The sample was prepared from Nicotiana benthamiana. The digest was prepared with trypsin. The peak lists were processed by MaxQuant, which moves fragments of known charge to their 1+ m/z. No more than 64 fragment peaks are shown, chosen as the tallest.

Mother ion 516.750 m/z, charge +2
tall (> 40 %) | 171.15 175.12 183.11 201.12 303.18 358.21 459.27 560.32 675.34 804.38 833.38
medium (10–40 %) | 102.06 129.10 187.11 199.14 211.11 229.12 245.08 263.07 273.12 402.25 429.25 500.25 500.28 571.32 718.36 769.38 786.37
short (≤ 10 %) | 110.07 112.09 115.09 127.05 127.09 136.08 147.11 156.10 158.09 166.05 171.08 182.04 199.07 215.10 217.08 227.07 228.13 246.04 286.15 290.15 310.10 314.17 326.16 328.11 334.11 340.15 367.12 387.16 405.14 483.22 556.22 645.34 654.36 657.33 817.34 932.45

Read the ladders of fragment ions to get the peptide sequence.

The neutral mass is 1031.485 Da for the 2+ precursor at m/z 516.750.

Starting from water plus a proton (19.018), the y series reads from the C-terminus:
y1 175.12: +156.10 = R
y2 303.18: +128.06 = Q
y3 402.25: +99.07 = V
y4 459.27: +57.02 = G
y5 560.32: +101.05 = T
y6 675.34: +115.02 = D
y7 804.38: +129.04 = E
MH+ minus the last y ion: 228.11 = possibly D + L/I, or E + V, or M + P

Sequence with mass gaps: {228.11}EDTGVQR.

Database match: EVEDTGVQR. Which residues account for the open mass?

- EV: calculated 228.111, observed 228.11
The whole peptide comes to 1031.488 Da, against 1031.485 measured.

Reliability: confident, 99%
Peaks accounted for:
| m/z | ion |
|---|---|
| 102.06 | a1 |
| 112.09 | R-NH3 immonium |
| 158.09 | y1-NH3 |
| 175.12 | y1 |
| 199.07 | internal-DT-H2O |
| 201.12 | a2 |
| 211.11 | b2-H2O |
| 217.08 | internal-DT |
| 227.07 | internal-ED-H2O |
| 228.13 | internal-VQ |
| 229.12 | b2 |
| 245.08 | internal-ED |
| 286.15 | y2-NH3 |
| 303.18 | y2 |
| 340.15 | b3-H2O |
| 402.25 | y3 |
| 459.27 | y4 |
| 556.22 | b5-H2O |
| 560.32 | y5 |
| 657.33 | y6-H2O |
| 675.34 | y6 |
| 786.37 | y7-H2O |
| 804.38 | y7 |